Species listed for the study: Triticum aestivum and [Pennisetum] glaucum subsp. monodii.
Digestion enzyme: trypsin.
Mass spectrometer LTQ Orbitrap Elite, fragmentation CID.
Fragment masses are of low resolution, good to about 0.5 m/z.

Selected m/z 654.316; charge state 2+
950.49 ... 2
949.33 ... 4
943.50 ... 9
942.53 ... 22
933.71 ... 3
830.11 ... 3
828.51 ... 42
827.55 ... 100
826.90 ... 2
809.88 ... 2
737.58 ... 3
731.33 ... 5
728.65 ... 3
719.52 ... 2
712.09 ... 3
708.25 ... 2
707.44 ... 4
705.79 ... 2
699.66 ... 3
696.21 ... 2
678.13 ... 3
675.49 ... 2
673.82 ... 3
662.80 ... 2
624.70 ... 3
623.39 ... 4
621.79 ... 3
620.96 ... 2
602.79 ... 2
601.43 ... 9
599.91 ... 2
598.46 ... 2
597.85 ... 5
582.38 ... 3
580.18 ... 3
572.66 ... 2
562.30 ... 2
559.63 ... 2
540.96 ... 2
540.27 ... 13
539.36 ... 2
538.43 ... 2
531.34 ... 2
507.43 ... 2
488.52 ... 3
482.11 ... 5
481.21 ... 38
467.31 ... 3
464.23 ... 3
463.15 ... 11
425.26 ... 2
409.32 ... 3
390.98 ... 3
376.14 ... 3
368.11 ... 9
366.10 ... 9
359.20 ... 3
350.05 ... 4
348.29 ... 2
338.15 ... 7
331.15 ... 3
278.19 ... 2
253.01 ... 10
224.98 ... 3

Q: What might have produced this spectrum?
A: {"[+42.0106]-ADHDPELEAIR": "high"}

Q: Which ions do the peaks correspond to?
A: [(359.20, "y3"), (601.43, "y5"), (827.55, "y7"), (942.53, "y8"), (540.27, "y9++"), (366.10, "b3"), (481.21, "b4"), (707.44, "b6"), (949.33, "b8"), (348.29, "b3-H2O"), (463.15, "b4-H2O"), (338.15, "a3"), (464.23, "b4-H2O iso1"), (482.11, "b4 iso1"), (708.25, "b6 iso1"), (828.51, "y7 iso1"), (943.50, "y8 iso1"), (950.49, "b8 iso1")]

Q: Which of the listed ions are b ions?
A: b3, b4, b6 and b8.

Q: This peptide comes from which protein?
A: Uncharacterized protein (CFC21_008592, A0A9R1ISK5, Triticum aestivum), residues 2 to 12 (other genes whose proteins hold it: 1).

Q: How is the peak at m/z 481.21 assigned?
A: That's b4 at m/z 481.21, in other words the first 4 residues (ADHD), charge 1+.

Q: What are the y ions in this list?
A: y3, y5, y7, y8 and y9.